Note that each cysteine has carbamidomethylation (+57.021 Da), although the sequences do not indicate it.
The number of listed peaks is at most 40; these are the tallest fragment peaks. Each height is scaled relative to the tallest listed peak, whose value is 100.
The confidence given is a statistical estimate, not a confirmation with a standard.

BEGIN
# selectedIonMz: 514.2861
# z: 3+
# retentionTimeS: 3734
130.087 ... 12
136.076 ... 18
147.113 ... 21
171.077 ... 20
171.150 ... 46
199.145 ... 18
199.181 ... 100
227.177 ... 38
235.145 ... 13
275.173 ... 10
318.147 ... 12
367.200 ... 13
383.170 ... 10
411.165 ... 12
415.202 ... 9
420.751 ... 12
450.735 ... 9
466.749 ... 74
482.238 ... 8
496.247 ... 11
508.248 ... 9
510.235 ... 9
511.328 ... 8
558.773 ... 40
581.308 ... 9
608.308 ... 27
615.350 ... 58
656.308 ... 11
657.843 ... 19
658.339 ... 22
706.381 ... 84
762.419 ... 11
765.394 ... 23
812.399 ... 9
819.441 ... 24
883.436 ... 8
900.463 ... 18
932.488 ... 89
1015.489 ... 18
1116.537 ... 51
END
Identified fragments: y1 +K = 147.113, y3 +GY = 367.200, y4 +E = 496.247, y6 +PL = 706.381, y8 +GH = 900.463, y8++ = 450.735, y9 +D = 1015.489, y9++ = 508.248, y10 +T = 1116.537, y10++ = 558.773, y11++ +V = 608.308, y12++ +V = 657.843, b2 +LI = 227.177, y1-NH3 = 130.087, y8-NH3 = 883.436, a2 = 199.181, int VV-CO = 171.150, int VV = 199.145, int TDGH = 411.165, imm Y = 136.076, y12++ 13C = 658.339
Sequences that fit:
- LIVVTDGHPLEGYK, probability 99%
Theoretical neutral mass: 1539.8297 Da
Precursor mass error: +4.4 ppm
Intensity explained: 59%
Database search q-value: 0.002
Protein: Collagen alpha-1(VI) chain (COL6A1, P12109)
Cleavage: one end was not made by the enzyme
Residues whose order the peaks leave open: G7-H8, P9-L10, G12-Y13

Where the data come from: In terms of species, the sample is from Homo sapiens. Conditions of this sample: material: decellularized lung tissue. Proteins were proteolysed with trypsin. MS/MS on Orbitrap Fusion Lumos, fragmentation by HCD.